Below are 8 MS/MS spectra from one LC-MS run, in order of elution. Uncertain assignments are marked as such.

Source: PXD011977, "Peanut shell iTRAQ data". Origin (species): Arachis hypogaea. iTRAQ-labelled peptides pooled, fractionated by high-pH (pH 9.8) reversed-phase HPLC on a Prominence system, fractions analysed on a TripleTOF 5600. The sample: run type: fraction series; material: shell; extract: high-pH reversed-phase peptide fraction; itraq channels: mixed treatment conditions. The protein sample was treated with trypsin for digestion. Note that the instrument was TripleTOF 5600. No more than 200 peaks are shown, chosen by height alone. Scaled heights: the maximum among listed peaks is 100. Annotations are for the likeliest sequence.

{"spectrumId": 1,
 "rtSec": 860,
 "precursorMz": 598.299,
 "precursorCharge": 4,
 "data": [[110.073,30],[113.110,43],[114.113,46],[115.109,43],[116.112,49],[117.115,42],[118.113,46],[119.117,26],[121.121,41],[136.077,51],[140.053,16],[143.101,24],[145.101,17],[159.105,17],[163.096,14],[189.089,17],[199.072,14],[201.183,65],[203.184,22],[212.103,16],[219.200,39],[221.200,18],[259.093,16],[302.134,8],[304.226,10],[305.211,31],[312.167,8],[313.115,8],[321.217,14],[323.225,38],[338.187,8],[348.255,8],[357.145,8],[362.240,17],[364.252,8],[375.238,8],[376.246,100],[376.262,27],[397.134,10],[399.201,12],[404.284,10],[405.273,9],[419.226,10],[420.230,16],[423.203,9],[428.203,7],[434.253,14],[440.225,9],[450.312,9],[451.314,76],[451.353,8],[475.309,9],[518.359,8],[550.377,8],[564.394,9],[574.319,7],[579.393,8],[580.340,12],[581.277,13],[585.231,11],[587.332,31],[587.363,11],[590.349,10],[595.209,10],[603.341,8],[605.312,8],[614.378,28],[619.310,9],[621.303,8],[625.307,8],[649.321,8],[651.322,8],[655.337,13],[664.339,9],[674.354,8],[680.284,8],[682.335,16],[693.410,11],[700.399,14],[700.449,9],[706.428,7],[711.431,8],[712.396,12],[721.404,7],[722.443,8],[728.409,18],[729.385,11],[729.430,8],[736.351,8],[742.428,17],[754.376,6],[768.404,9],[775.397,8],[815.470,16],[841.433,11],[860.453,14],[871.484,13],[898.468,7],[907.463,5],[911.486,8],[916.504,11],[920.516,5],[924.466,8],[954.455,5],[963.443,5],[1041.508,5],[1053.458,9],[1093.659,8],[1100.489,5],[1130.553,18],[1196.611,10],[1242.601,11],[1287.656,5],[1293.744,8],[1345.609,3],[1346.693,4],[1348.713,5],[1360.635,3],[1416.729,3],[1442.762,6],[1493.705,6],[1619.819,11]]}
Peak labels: tag reporter = 113.110, tag reporter = 114.113, tag reporter = 115.109, tag reporter = 116.112, tag reporter = 117.115, tag reporter = 118.113, tag reporter = 119.117, tag reporter = 121.121, immonium Y = 136.077, cleaved tag = 305.211, a1 = 348.255, b1 = 376.246, y4-H2O++ = 420.230, y1 = 451.314, b3 = 587.332, y2 = 614.378, y3 = 728.409, b6 = 916.504, y7 = 1130.553, b9-H2O = 1242.601, y9 = 1360.635
Peptide candidates:
#1 [iTRAQ8plex]-APNLDTNETSDAENYK[iTRAQ8plex] (90%)

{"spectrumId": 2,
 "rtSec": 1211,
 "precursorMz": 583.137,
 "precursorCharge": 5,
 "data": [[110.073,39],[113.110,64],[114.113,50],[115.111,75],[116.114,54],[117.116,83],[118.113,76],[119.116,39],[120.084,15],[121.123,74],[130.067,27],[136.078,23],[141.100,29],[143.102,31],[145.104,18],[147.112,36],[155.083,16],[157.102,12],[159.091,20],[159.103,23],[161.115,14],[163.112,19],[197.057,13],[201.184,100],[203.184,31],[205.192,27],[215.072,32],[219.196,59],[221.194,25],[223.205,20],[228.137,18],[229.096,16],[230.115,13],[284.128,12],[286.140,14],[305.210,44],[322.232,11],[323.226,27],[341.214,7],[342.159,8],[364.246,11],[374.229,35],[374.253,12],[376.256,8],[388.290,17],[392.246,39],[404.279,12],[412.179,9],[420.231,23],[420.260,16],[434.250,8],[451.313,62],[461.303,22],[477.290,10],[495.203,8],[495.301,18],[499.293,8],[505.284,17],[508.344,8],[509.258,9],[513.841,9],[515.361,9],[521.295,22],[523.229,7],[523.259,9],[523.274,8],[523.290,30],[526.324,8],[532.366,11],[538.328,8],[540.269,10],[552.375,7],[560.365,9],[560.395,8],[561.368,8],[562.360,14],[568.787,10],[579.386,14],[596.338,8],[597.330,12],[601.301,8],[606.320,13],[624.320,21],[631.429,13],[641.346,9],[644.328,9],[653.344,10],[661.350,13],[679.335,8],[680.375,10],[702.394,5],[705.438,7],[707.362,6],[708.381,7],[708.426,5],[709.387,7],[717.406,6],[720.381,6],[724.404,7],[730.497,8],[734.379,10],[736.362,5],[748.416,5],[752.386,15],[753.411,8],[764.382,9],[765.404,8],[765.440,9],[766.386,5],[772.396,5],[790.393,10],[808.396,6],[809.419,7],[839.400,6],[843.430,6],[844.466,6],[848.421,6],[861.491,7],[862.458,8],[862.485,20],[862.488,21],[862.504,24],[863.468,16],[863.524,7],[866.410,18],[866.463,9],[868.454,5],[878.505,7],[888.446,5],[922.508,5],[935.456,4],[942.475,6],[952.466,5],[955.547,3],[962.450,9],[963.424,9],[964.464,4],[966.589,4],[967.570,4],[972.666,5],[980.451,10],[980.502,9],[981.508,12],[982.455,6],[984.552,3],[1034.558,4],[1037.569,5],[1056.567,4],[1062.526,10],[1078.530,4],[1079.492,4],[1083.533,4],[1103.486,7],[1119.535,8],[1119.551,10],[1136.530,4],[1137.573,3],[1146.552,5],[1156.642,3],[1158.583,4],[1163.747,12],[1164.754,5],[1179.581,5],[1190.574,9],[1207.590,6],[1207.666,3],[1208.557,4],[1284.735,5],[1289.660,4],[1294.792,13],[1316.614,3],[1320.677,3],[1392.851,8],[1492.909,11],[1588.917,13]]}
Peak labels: tag reporter = 113.110, tag reporter = 114.113, tag reporter = 115.111, tag reporter = 116.114, tag reporter = 117.116, tag reporter = 118.113, tag reporter = 119.116, cleaved tag = 305.210, a1 = 364.246, b1 = 392.246, y1 = 451.313, b2-H2O = 505.284, b2 = 523.290, y2-H2O = 561.368, y2-NH3 = 562.360, y2 = 579.386, a3 = 596.338, b3-H2O = 606.320, b3 = 624.320, y3 = 708.426, b4-H2O = 734.379, y4-NH3 = 748.416, b4 = 752.386, y4 = 765.440, y5-H2O = 844.466, b5-H2O = 848.421, y5 = 862.488, b6-H2O = 962.450, y13++ = 966.589, b7-NH3 = 1062.526, b8-NH3 = 1119.551, b9-NH3 = 1190.574, b9 = 1207.590, y6 = 1294.792, b10 = 1320.677, y8 = 1492.909
Peptide candidates:
#1 [iTRAQ8plex]-SMTQNNVGALVVVK[iTRAQ8plex]PGEQK[iTRAQ8plex] (99%)

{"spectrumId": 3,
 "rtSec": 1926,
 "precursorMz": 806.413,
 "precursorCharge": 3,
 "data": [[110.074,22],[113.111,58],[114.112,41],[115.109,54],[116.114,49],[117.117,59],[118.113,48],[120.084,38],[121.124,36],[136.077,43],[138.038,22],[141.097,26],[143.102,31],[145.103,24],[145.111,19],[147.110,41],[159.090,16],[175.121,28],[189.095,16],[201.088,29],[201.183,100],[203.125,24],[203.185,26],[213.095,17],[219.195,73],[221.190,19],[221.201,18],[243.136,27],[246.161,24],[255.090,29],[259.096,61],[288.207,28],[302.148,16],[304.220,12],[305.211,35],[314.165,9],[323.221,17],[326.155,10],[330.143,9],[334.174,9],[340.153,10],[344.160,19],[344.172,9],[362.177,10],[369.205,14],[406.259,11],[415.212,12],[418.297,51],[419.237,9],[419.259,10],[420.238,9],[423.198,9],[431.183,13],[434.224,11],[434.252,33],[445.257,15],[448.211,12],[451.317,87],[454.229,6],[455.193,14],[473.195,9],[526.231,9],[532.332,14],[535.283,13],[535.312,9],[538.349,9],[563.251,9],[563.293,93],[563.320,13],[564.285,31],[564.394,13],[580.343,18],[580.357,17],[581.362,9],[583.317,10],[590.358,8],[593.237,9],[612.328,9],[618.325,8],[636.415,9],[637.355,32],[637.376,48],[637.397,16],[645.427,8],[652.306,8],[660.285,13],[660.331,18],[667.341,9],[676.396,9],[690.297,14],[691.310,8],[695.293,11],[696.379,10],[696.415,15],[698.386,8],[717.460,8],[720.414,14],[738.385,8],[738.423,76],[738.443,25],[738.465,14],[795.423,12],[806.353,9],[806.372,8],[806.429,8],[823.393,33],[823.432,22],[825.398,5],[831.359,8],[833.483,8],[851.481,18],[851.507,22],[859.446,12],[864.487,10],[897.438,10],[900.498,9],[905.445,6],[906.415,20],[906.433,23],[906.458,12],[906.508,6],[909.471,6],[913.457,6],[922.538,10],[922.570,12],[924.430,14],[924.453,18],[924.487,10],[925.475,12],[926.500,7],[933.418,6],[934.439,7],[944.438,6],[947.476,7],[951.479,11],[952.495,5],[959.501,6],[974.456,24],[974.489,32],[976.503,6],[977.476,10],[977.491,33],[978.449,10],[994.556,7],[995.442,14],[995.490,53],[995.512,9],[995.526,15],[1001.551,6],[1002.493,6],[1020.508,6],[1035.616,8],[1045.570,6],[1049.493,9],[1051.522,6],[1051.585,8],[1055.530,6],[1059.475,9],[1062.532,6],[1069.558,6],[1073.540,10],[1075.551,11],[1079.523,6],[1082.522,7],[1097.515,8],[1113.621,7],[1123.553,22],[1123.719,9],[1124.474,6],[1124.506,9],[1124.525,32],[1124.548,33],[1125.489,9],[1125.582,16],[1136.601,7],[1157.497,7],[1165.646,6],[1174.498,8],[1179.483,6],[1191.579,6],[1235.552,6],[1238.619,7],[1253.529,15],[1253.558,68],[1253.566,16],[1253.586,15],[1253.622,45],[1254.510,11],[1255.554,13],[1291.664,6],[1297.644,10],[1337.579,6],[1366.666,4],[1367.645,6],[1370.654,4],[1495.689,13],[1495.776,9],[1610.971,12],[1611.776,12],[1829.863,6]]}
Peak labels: tag reporter = 113.111, tag reporter = 114.112, tag reporter = 115.109, tag reporter = 116.114, tag reporter = 117.117, tag reporter = 118.113, immonium Y = 136.077, cleaved tag = 305.211, a1 = 406.259, internal EAIT = 415.212, b1 = 434.252, y1 = 451.317, b2 = 563.293, y2 = 580.357, y2 isotope = 581.362, y3 = 637.376, y4-H2O = 720.414, y11-H2O++ = 738.385, y4 = 738.423, y5 = 851.507, b5-H2O = 906.433, y6 = 922.538, b5 = 924.453, b6-H2O = 977.491, b6 = 995.490, y7 = 1051.585, b7 = 1124.525, b8-H2O = 1235.552, b8 = 1253.586, b9 = 1366.666, b10 = 1495.689
Peptide candidates:
#1 [iTRAQ8plex]-EEPYTAEEIEAITGEK[iTRAQ8plex] (99%)

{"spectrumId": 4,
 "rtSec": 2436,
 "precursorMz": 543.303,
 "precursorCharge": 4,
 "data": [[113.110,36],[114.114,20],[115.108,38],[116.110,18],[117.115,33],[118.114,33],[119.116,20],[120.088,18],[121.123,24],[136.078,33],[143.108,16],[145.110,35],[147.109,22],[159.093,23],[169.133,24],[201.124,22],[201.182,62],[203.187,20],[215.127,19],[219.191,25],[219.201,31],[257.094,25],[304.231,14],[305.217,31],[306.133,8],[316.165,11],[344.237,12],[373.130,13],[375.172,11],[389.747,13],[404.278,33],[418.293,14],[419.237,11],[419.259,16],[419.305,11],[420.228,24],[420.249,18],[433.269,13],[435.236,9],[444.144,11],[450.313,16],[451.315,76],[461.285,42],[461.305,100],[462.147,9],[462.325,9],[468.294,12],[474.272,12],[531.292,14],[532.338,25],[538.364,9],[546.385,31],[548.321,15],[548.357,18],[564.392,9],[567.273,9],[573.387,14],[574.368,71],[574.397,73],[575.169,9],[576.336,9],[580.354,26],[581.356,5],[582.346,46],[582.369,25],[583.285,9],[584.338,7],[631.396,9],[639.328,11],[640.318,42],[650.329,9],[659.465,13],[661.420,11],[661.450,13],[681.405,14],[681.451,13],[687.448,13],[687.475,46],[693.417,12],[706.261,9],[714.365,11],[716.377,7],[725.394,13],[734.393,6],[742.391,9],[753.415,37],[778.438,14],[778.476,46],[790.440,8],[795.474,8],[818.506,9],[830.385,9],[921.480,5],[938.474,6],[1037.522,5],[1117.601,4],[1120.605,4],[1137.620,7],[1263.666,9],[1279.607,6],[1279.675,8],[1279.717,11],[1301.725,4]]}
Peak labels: tag reporter = 113.110, tag reporter = 114.114, tag reporter = 115.108, tag reporter = 116.110, tag reporter = 117.115, tag reporter = 118.114, tag reporter = 119.116, y4++ = 389.747, b1 = 404.278, y1 = 451.315, b2 = 461.305, a3 = 546.385, b3 = 574.397, y2 = 582.369, y9-H2O++ = 639.328, b4 = 687.475, y11++ = 742.391, y4 = 778.476, b5 = 818.506, b10 = 1279.675
Peptide candidates:
#1 [iTRAQ8plex]-VGIIMGSDSDLPVMK[iTRAQ8plex] (99%)

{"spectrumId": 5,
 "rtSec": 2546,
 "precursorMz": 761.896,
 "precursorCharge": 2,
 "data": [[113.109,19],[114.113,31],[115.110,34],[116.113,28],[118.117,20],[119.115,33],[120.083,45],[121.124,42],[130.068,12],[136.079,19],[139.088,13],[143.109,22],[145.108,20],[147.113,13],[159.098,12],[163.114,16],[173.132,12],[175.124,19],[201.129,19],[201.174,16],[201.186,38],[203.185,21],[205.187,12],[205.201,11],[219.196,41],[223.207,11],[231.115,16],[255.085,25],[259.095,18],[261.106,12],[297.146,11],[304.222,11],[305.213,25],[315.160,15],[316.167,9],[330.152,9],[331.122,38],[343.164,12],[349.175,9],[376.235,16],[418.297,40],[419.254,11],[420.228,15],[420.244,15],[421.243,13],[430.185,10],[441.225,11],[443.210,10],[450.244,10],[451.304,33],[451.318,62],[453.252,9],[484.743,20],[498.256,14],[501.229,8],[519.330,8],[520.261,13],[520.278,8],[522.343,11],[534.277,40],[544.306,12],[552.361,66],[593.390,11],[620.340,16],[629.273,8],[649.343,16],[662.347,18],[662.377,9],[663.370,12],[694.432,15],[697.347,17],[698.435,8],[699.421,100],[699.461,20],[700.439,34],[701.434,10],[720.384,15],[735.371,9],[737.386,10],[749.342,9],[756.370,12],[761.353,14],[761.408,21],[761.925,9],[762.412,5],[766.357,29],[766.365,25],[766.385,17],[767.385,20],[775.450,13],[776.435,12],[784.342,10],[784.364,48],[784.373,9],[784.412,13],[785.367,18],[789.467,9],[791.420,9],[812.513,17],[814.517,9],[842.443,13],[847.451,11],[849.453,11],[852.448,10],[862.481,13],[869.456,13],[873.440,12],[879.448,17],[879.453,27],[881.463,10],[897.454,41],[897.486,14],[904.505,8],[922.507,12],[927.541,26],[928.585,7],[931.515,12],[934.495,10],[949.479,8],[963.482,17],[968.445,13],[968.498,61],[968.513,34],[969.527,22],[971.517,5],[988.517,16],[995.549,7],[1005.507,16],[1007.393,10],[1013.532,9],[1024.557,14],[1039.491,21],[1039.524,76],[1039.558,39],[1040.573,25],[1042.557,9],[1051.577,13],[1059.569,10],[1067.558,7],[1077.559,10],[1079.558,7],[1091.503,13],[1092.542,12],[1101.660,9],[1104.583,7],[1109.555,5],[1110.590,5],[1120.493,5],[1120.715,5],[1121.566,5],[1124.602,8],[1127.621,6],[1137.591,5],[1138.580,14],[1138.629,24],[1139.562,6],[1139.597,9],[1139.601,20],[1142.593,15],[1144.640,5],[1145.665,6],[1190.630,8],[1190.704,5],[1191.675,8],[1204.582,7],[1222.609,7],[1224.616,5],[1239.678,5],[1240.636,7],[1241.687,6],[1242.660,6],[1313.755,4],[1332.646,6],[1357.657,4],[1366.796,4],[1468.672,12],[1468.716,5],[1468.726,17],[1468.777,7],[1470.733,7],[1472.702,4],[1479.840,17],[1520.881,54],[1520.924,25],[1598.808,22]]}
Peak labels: -
Peptide candidates: unassigned
A peptide near this m/z would explain some peaks: [iTRAQ8plex]-DNYSLAAVTNDIFTK[iTRAQ8plex] (3+), giving y1 = 451.318, b3 = 697.347, b4 = 784.373, y4 = 812.513, y5 = 927.541, b6 = 968.498, b11 = 1468.726

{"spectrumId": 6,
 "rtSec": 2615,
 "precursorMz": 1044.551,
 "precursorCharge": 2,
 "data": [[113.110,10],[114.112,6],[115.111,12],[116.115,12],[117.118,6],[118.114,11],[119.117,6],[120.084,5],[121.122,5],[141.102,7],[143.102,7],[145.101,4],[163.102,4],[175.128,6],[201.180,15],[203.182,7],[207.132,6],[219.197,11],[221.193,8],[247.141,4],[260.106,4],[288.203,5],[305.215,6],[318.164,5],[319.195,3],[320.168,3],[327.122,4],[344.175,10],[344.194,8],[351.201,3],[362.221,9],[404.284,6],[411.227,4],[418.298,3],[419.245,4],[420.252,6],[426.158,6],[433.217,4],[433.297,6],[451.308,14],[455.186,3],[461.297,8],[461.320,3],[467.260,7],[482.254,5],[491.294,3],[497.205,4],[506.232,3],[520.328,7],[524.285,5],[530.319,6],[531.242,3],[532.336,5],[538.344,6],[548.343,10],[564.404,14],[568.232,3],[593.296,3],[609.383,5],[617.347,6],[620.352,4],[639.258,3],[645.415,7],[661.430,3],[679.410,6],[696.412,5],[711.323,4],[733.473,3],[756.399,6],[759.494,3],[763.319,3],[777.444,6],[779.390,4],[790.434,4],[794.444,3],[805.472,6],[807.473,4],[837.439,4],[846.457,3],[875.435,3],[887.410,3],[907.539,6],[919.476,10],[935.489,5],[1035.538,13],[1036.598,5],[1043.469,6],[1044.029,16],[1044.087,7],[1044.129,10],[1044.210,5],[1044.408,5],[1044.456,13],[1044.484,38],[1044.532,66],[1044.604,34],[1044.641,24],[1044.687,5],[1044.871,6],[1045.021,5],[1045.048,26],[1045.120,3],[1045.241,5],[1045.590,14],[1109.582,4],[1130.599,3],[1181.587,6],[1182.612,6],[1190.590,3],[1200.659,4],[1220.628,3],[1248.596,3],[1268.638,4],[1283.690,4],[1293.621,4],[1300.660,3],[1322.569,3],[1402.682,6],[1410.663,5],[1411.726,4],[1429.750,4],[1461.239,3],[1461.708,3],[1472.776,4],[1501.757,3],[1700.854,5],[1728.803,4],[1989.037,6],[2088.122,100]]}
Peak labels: tag reporter = 113.110, tag reporter = 114.112, tag reporter = 115.111, tag reporter = 116.115, tag reporter = 117.118, tag reporter = 118.114, tag reporter = 119.117, tag reporter = 121.122, cleaved tag = 305.215, b2 = 461.297, b3-H2O = 530.319, b3 = 548.343, y2 = 564.404, y3-H2O = 661.430, y4-NH3 = 777.444, y4 = 794.444, y5 = 907.539, b6 = 919.476, prec-H2O++ = 1035.538, b8 = 1181.587, y8 = 1283.690, prec = 2088.122
Peptide candidates:
#1 [iTRAQ8plex]-GVSAWNFDLDDLK[iTRAQ8plex] (90%)

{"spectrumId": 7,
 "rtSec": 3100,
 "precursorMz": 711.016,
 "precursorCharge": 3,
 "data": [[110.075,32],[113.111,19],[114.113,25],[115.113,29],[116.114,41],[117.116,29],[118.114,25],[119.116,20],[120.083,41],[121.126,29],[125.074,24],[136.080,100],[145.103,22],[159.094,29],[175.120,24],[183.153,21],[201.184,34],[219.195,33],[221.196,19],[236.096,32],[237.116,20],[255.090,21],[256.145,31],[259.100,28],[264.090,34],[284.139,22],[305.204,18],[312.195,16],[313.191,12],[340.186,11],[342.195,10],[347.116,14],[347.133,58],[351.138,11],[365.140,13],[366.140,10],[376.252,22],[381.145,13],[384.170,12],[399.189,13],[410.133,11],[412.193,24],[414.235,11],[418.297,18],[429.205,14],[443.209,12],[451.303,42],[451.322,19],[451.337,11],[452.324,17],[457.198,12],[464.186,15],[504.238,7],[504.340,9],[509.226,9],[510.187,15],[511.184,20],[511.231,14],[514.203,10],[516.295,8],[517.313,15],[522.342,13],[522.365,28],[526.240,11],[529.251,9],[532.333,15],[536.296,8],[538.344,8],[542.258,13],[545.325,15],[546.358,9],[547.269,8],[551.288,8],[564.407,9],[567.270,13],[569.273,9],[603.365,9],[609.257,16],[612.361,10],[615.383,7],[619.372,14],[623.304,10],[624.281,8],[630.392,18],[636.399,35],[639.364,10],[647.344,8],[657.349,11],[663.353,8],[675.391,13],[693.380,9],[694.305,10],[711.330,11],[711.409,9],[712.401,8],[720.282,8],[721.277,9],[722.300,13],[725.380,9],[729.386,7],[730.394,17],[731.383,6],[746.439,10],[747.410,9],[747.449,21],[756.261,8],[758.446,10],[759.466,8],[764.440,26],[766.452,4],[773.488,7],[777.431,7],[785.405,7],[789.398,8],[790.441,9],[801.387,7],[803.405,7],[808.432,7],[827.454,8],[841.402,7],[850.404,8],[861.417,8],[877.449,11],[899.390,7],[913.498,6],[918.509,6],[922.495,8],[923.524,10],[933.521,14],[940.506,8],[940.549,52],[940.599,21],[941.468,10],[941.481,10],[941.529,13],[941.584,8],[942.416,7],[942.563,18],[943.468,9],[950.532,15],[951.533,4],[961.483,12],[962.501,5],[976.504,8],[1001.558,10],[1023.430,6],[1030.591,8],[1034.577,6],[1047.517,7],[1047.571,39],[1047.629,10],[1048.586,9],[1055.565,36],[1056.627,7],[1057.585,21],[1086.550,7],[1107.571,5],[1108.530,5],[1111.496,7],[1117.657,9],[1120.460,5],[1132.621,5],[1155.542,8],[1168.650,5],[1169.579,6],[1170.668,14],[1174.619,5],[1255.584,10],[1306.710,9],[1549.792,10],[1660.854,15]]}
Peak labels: -
Peptide candidates: no peptide assigned

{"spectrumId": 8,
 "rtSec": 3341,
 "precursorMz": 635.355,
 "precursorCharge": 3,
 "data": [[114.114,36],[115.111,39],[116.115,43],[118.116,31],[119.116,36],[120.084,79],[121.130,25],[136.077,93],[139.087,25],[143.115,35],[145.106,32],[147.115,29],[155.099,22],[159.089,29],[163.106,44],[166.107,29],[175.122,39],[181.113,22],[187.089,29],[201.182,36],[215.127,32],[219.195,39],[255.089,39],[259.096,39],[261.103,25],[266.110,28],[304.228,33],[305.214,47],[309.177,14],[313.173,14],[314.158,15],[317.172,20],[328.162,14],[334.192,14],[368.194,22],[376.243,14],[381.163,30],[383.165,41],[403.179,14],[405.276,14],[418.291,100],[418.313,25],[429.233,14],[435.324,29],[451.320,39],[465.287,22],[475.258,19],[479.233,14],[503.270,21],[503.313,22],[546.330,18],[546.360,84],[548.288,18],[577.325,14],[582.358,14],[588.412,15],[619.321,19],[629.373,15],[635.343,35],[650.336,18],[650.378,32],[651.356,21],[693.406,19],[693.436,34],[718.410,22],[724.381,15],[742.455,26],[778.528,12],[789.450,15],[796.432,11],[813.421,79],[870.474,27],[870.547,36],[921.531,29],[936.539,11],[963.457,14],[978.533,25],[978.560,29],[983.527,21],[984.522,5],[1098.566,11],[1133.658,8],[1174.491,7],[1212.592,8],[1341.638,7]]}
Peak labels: tag reporter = 114.114, tag reporter = 115.111, tag reporter = 116.115, tag reporter = 118.116, tag reporter = 119.116, immonium Y = 136.077, y1 = 175.122, cleaved tag = 305.214, y5-NH3++ = 317.172, b1 = 418.291, b2 = 546.360, b3 = 693.436, y6 = 813.421, b5 = 921.531, b6 = 978.560, y8 = 983.527, y8 isotope = 984.522, y9 = 1098.566
Peptide candidates:
#1 [iTRAQ8plex]-LQFLDGIYFTNLR (99%)